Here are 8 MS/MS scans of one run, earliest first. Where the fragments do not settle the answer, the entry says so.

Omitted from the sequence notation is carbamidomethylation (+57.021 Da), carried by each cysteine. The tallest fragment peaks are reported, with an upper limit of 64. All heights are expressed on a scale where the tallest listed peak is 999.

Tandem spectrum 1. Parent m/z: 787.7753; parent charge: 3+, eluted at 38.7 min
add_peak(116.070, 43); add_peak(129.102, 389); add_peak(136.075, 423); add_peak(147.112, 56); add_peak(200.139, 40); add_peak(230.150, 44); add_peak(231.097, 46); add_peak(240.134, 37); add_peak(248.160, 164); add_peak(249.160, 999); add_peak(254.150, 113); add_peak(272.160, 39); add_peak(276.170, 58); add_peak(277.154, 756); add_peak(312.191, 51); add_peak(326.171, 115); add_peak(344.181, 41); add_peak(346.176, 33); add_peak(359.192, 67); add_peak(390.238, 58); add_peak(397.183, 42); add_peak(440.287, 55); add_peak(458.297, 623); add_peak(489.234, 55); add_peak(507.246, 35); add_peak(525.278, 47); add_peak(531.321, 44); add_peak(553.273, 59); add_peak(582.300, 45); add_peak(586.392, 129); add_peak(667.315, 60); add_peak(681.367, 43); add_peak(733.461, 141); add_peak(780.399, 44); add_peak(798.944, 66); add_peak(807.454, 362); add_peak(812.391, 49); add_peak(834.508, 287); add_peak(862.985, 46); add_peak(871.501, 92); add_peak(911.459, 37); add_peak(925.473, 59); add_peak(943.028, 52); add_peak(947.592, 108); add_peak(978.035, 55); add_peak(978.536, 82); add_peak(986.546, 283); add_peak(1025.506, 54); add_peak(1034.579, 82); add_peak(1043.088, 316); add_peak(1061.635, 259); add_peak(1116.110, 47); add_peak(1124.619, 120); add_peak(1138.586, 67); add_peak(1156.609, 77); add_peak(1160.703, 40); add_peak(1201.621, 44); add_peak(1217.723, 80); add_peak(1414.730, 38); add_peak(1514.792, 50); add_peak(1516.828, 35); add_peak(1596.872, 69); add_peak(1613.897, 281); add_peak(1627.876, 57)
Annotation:
- 116.07: y_2-NH3^2+
- 129.10: y_1-H2O
- 136.08: imm(Y)
- 147.11: y_1
- 230.15: y_2-H2O
- 231.10: internal SE[Methyl]
- 248.16: y_2
- 249.16: a_2
- 254.15: internal E[Methyl]K-H2O
- 272.16: internal E[Methyl]K
- 276.17: internal FK
- 277.15: b_2
- 312.19: internal PIT
- 326.17: internal ISE[Methyl]-H2O
- 344.18: internal ISE[Methyl]
- 359.19: internal SE[Methyl]K
- 390.24: b_3
- 397.18: internal PGNQ
- 440.29: y_4-H2O
- 458.30: y_4
- 507.25: internal YISE[Methyl]
- 531.32: y_9^2+
- 553.27: internal PGNQGV
- 586.39: y_5
- 733.46: y_6
- 798.94: y_15-NH3^2+
- 807.45: y_15^2+
- 834.51: y_7
- 862.99: y_16-NH3^2+
- 871.50: y_16^2+
- 943.03: y_17^2+
- 947.59: y_8
- 978.04: y_18-NH3^2+
- 978.54: y_18-NH3^2+ isotope
- 986.55: y_18^2+
- 1034.58: y_19-NH3^2+
- 1043.09: y_19^2+
- 1061.64: y_9
- 1116.11: y_20-NH3^2+
- 1124.62: y_20^2+
- 1160.70: y_10
- 1201.62: b_11
- 1217.72: y_11
- 1414.73: b_13
- 1596.87: y_15-NH3
- 1613.90: y_15
Peptide call: IYISE[Methyl]KPGNQGVNLTFKPITK - fairly confident

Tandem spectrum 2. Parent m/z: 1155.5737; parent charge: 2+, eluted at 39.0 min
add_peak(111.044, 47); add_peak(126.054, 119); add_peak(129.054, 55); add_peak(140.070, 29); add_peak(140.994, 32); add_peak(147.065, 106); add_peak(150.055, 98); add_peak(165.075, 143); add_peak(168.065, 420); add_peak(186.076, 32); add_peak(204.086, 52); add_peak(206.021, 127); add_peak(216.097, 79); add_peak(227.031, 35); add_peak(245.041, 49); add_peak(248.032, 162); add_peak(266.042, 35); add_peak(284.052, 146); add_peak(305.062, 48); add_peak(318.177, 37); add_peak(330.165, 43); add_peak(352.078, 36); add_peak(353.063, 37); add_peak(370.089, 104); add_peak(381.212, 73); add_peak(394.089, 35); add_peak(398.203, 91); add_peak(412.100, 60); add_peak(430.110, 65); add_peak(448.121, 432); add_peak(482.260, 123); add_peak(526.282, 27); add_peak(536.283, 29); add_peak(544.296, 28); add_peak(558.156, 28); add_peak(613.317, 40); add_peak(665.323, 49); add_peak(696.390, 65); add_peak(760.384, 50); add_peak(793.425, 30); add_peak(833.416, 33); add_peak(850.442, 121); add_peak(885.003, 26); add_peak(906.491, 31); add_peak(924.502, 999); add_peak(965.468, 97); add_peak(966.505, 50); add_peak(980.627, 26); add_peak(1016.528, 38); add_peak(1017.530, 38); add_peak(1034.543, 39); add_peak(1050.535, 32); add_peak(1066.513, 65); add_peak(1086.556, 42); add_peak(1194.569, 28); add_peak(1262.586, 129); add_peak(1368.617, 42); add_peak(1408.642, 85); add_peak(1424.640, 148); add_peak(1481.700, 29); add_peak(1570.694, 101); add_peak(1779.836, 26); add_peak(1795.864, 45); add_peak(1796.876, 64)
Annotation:
- 216.10: b_2
- 318.18: y_3
- 398.20: b_4-H2O
- 536.28: y_5
- 665.32: y_6
- 793.43: y_7
- 833.42: y_8-NH3
- 850.44: y_8
- 924.50: b_10-H2O
- 1368.62: y_12
- 1481.70: y_13
- 1795.86: y_17
- 1796.88: y_17 isotope
Peptide call: NTLSVSGGLLM[Oxidation]QT[Formyl]NGKEFANGK - tentative

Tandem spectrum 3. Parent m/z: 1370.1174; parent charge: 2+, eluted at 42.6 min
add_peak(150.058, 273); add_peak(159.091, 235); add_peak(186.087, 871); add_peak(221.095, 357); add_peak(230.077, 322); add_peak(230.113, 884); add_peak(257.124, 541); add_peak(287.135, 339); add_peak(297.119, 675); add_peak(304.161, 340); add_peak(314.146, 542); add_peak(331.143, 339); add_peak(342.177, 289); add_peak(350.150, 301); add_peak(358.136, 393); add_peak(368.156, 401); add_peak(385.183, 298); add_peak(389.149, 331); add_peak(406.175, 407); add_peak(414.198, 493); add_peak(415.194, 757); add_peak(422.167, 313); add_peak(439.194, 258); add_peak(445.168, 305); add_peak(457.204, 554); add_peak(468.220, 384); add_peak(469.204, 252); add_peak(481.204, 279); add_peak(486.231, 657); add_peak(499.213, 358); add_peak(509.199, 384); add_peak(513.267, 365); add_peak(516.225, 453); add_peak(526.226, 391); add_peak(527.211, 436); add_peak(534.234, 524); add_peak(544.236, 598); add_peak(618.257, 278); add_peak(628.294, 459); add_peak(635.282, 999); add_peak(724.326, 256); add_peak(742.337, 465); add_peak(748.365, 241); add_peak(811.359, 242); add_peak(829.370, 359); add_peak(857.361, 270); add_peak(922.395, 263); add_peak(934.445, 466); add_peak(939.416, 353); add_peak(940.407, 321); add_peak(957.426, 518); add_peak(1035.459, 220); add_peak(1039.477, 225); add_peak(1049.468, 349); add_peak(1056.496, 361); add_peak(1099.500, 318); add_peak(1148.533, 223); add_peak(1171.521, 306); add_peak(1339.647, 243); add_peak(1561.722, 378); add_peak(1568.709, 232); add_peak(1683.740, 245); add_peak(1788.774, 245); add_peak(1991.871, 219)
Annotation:
- 150.06: y_1
- 159.09: imm(W)
- 186.09: internal AN
- 221.10: y_2
- 230.08: internal ND
- 230.11: internal TQ
- 257.12: internal GQA
- 287.14: internal TQG
- 314.15: internal QGQ
- 331.14: y_3-H2O
- 342.18: b_4
- 350.15: internal YW
- 358.14: internal GAND
- 385.18: internal QGQA
- 389.15: y_4-NH3
- 406.18: y_4
- 414.20: internal PTSQ
- 415.19: internal TQGQ
- 439.19: b_5-H2O
- 457.20: b_5
- 513.27: internal PTSQV
- 526.23: b_6-H2O
- 527.21: b_6-NH3
- 534.23: y_5
- 544.24: b_6
- 618.26: y_6-NH3
- 628.29: internal PTSQVD
- 635.28: y_6
- 724.33: b_8-H2O
- 742.34: b_8
- 748.37: y_7
- 811.36: b_9-H2O
- 829.37: b_9
- 934.45: y_8
- 939.42: b_10-H2O
- 940.41: b_10-NH3
- 957.43: b_10
- 1039.48: b_11-NH3
- 1056.50: b_11
- 1171.52: b_12
- 1339.65: y_11
- 1568.71: y_13
- 1683.74: y_14
- 1788.77: b_17-NH3
- 1991.87: b_18
Peptide call: VGANDSPTSQVDNDNKYWITQGQAM - confident

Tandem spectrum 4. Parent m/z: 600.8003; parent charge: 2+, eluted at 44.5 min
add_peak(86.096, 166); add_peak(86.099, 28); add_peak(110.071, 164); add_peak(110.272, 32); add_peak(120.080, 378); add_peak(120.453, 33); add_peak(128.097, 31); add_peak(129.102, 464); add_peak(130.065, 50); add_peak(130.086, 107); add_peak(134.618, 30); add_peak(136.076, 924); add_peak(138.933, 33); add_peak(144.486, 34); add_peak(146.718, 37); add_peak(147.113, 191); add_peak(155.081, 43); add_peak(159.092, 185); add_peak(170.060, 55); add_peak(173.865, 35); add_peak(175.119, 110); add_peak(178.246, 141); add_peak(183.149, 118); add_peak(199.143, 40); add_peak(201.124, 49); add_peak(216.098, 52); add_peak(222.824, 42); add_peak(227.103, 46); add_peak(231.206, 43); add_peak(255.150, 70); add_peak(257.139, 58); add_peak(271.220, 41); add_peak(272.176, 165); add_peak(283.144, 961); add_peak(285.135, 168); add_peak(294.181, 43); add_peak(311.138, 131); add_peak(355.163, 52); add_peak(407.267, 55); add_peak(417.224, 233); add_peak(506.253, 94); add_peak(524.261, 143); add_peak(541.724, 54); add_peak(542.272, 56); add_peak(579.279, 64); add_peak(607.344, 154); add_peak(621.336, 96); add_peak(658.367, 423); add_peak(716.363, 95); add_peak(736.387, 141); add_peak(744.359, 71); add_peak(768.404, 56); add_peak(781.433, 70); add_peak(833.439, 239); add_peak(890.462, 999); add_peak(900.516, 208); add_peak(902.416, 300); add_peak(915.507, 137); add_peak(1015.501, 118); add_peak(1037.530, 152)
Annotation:
- 86.10: imm(L/I)
- 120.08: imm(F)
- 129.10: y_1-H2O
- 130.09: y_1-NH3
- 136.08: imm(Y)
- 147.11: y_1
- 155.08: internal GP
- 227.10: internal PE
- 283.14: a_2
- 294.18: y_2
- 311.14: b_2
- 407.27: y_3
- 417.22: y_7^2+
- 607.34: y_5
- 736.39: y_6
- 833.44: y_7
- 890.46: y_8
- 1037.53: y_9
Peptide call: YFGPEGE[Methyl]LFK - fairly confident

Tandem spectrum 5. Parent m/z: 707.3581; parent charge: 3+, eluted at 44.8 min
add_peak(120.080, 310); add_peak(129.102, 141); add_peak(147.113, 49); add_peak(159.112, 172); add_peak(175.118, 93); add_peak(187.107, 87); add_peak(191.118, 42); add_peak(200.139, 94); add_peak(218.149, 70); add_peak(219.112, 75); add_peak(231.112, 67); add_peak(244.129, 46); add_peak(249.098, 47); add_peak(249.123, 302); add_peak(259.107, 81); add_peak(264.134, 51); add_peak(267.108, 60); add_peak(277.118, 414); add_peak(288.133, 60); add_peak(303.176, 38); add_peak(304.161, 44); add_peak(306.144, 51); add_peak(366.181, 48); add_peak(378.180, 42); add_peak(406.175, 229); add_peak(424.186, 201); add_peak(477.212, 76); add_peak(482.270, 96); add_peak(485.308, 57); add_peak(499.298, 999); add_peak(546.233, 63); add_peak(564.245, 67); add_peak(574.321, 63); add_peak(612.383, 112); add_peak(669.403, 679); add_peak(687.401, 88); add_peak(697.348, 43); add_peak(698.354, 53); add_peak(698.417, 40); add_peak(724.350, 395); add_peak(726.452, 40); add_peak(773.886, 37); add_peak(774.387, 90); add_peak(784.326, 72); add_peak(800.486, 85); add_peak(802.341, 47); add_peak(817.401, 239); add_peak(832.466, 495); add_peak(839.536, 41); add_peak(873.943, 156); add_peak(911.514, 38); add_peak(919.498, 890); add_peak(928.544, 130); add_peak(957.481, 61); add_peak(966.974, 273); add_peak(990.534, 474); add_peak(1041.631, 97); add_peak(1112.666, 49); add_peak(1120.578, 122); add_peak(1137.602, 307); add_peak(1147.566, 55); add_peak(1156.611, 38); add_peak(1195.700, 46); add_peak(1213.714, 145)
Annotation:
- 159.11: a_2
- 175.12: y_1
- 187.11: b_2
- 244.13: b_3
- 304.16: y_2
- 724.35: y_11^2+
- 773.89: y_12^2+
- 774.39: y_12^2+ isotope
- 817.40: y_13^2+
- 873.94: y_14^2+
- 966.97: y_16^2+
Peptide call: SVGELSVPYPLSWRDEER at M+1 - fairly confident

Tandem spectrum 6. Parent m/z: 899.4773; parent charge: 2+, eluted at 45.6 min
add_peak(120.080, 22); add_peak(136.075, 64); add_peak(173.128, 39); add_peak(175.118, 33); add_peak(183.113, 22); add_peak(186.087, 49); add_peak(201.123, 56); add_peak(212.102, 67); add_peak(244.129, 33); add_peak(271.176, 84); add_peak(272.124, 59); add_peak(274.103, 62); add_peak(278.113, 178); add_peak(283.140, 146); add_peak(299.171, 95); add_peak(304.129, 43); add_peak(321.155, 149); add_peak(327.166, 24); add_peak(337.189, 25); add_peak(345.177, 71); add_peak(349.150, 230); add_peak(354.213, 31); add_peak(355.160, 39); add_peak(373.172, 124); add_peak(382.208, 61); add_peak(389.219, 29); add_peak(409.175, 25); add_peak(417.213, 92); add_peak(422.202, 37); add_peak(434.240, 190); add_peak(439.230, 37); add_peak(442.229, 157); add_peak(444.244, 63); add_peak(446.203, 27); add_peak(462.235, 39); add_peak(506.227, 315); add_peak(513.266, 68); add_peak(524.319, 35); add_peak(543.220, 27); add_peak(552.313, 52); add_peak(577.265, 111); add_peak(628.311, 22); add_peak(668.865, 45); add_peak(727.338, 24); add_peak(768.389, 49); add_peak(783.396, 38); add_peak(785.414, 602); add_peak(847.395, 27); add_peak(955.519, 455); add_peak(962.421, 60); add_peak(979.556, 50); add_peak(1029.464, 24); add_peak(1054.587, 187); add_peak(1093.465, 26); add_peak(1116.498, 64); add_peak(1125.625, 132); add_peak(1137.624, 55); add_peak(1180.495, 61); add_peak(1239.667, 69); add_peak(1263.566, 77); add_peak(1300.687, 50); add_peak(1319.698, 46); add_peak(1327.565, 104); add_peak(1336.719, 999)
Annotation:
- 136.08: imm(Y)
- 175.12: y_1
- 186.09: internal NA
- 212.10: internal PN
- 271.18: y_2-NH3
- 278.11: b_3
- 283.14: internal PNA
- 299.17: internal GGAL
- 321.16: a_4
- 349.15: b_4
- 382.21: internal PNAV
- 434.24: a_5
- 439.23: internal PNAVG
- 462.24: b_5
- 552.31: internal PNAVGI
- 668.87: y_12^2+
- 727.34: b_8-NH3
- 768.39: y_6-NH3
- 785.41: y_6
- 955.52: y_8
- 1054.59: y_9
- 1125.63: y_10
- 1239.67: y_11
- 1319.70: y_12-NH3
- 1336.72: y_12
Peptide call: YGGALPNAVGIPE[Methyl]EQLR - tentative / YGGALPNAVGIPEE[Methyl]QLR - tentative
The fragments leave the site open.

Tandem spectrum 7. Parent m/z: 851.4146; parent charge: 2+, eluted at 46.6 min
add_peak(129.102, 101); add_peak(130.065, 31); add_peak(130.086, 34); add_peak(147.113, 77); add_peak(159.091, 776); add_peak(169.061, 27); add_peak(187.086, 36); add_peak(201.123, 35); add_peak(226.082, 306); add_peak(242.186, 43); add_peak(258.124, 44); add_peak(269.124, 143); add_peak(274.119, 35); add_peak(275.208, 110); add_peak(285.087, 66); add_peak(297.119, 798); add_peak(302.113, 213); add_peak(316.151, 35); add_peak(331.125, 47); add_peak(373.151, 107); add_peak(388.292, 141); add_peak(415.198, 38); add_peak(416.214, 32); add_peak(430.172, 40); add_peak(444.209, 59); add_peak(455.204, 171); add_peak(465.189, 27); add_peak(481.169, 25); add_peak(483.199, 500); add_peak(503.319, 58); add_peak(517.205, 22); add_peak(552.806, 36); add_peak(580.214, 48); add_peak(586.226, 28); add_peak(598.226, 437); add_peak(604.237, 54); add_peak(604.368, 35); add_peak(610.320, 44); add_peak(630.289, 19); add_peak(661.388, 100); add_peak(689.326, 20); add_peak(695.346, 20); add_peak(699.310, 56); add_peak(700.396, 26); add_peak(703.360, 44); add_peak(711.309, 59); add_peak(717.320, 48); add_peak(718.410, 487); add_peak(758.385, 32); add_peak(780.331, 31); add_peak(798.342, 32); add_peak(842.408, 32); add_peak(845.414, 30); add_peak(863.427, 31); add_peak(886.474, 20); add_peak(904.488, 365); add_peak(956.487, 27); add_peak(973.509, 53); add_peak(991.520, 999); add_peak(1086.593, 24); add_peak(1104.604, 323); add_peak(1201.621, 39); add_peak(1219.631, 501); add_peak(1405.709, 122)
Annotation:
- 129.10: y_1-H2O
- 130.09: y_1-NH3
- 147.11: y_1
- 159.09: imm(W)
- 169.06: b_2
- 201.12: internal IS
- 226.08: b_3
- 242.19: internal LK
- 258.12: internal AW
- 269.12: a_4
- 274.12: internal SW
- 275.21: y_2
- 297.12: b_4
- 302.11: internal WD
- 316.15: internal DIS
- 331.13: internal GGTD
- 373.15: internal AWD
- 388.29: y_3
- 415.20: internal WDI
- 430.17: internal GAWD
- 455.20: a_5
- 465.19: b_5-H2O
- 483.20: b_5
- 503.32: y_4
- 552.81: y_10^2+
- 580.21: b_6-H2O
- 598.23: b_6
- 604.37: y_5
- 610.32: y_11^2+
- 661.39: y_6
- 700.40: y_7-H2O
- 703.36: y_12^2+
- 711.31: b_7
- 718.41: y_7
- 758.39: y_14-H2O^2+
- 780.33: b_8-H2O
- 798.34: b_8
- 842.41: precursor-H2O^2+
- 886.47: y_8-H2O
- 904.49: y_8
- 973.51: y_9-H2O
- 991.52: y_9
- 1086.59: y_10-H2O
- 1104.60: y_10
- 1201.62: y_11-H2O
- 1219.63: y_11
- 1405.71: y_12
Peptide call: AN[Ammonia-loss]GAWDISWGGTDLKK - leaning

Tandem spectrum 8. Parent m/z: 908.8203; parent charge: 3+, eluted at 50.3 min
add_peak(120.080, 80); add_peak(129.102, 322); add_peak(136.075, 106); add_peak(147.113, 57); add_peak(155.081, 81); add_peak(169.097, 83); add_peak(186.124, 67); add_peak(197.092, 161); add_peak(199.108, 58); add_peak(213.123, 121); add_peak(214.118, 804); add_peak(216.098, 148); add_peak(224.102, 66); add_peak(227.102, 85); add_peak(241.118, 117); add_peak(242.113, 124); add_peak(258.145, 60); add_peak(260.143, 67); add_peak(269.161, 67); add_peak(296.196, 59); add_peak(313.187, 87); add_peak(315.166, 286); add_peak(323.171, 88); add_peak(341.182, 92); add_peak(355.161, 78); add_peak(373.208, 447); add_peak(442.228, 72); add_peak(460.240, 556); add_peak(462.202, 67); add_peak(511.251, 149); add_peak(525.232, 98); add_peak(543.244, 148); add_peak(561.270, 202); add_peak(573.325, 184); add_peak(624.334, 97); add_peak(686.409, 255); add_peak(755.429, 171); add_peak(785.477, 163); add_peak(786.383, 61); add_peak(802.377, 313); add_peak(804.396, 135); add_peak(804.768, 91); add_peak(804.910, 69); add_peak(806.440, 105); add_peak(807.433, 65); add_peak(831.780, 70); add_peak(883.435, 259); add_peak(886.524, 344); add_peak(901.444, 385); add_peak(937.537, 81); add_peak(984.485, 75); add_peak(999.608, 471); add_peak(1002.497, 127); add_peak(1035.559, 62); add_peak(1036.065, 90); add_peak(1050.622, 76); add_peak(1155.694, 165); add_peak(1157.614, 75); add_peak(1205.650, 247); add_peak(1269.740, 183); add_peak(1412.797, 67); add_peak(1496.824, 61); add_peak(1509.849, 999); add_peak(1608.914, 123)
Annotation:
- 129.10: y_1-H2O
- 147.11: y_1
- 155.08: internal PG
- 186.12: a_2
- 197.09: b_2-NH3
- 199.11: internal TP
- 213.12: internal PE[Methyl]-CO
- 214.12: b_2
- 216.10: internal NT
- 224.10: internal PGS-H2O
- 227.10: internal PE
- 241.12: internal PE[Methyl]
- 242.11: internal PGS
- 258.15: y_2-H2O
- 260.14: internal MK
- 315.17: b_3
- 341.18: internal PGSV
- 355.16: internal PE[Methyl]N
- 373.21: y_3
- 442.23: y_4-H2O
- 460.24: y_4
- 462.20: internal SDMK
- 511.25: internal PE[Methyl]NGV
- 543.24: internal PGSVSD
- 573.33: y_5
- 624.33: internal PE[Methyl]NGVL
- 686.41: y_6
- 755.43: y_14^2+
- 785.48: y_7
- 886.52: y_8
- 999.61: y_9
- 1035.56: y_19^2+
- 1036.07: y_19^2+ isotope
- 1155.69: y_11
- 1205.65: y_23^2+
- 1269.74: y_12
- 1412.80: y_13
- 1509.85: y_14
- 1608.91: y_15
Peptide call: VNTPGSVSDMKVPE[Methyl]NGVLTVLISPEK - fairly confident

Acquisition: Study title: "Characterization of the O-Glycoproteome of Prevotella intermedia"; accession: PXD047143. The sample material stems from Prevotella intermedia ATCC 25611 = DSM 20706. Conditions of this sample: strain: ATCC 25611. Proteins were cut into peptides with trypsin. MS/MS acquired on Orbitrap Fusion Lumos.